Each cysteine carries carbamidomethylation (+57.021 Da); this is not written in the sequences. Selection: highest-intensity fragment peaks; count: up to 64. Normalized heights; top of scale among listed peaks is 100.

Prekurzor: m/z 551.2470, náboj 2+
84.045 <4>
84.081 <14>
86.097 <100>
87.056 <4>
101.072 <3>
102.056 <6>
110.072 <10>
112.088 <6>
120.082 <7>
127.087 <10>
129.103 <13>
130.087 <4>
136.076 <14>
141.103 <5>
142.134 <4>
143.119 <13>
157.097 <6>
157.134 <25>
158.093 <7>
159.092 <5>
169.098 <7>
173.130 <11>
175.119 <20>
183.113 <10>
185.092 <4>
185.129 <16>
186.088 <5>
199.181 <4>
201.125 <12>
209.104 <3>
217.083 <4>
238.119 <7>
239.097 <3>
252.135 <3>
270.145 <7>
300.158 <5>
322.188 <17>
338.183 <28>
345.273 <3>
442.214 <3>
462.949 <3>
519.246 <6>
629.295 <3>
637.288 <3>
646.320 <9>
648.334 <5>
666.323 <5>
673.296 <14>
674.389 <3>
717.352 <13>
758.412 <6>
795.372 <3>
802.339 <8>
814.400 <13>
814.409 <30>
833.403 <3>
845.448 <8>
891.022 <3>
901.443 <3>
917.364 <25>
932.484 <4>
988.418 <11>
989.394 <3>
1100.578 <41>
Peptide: LADEGYDYR, 99%
Chemical formula: C48H68N12O18; Theoretical neutral mass: 1100.4775 Da; Intensity explained: 42%; Cleavages seen: 5 of 8; Source protein: Esterase TesA (tesA, Q9HZY8); Species: Pseudomonas aeruginosa; Precursor neutral mass: 1100.479 Da; Order not fixed by the main ion series: L1-A2, G5-D7
Ion assignments:
E-H2O immonium	84.045
L/I immonium	86.097
E immonium	102.056
R-NH3 immonium	112.088
Y immonium	136.076
a2	157.134
y1-NH3	158.093
y1	175.119
b2	185.129
b3	300.158
y2	338.183
y5	673.296
y6	802.339
y7	917.364

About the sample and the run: The sample was taken from Pseudomonas aeruginosa BWHPSA046. Experimental condition: strain: PAO1; material: total cell lysate; extract: streptavidin enrichment of desthiobiotin-clicked proteins. Protease used: trypsin. Tandem mass spectra were obtained on Q Exactive Plus. Peaks come from MaxQuant's processed lists, in which most multiply charged fragments are given as 1+.